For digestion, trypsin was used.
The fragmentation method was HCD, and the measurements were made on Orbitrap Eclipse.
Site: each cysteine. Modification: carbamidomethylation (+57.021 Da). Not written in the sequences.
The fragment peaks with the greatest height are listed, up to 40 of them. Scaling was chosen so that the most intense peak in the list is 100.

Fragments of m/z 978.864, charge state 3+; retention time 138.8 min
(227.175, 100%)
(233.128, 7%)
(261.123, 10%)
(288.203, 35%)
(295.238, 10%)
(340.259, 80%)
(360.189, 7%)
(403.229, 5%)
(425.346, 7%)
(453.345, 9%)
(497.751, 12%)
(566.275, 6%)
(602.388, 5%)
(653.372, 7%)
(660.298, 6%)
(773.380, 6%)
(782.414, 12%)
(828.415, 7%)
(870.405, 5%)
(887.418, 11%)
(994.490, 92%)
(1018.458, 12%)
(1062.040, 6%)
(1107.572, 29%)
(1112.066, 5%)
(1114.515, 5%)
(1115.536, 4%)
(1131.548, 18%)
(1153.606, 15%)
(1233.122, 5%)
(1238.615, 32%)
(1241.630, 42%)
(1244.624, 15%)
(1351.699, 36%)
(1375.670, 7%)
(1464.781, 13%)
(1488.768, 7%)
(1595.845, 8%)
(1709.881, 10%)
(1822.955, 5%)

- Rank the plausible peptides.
  ILLLPYVGNELNMIIMLPDEHIDLR - 99%

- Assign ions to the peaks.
  b2+ at 227.175; int PY-CO at 233.128; int PY at 261.123; y2+ at 288.203; b3+ at 340.259; int PYV at 360.189; y3+ at 403.229; a4+ at 425.346; b4+ at 453.345; y8++ at 497.751; y5+ at 653.372; int PYVGNE at 660.298; y6+ at 782.414; y8+ at 994.490; y18++ at 1062.040; y9+ at 1107.572; y21-NH3++ at 1233.122; y10+ at 1238.615; y21++ at 1241.630; y11+ at 1351.699; y12+ at 1464.781; y13+ at 1595.845; y14+ at 1709.881; y15+ at 1822.955

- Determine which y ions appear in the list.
  y2, y3, y5, y6, y8, y9, y10, y11, y12, y13, y14, y15, y18 and y21.

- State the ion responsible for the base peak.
  m/z 227.175 is b2+: the first 2 residues (IL), charge 1+.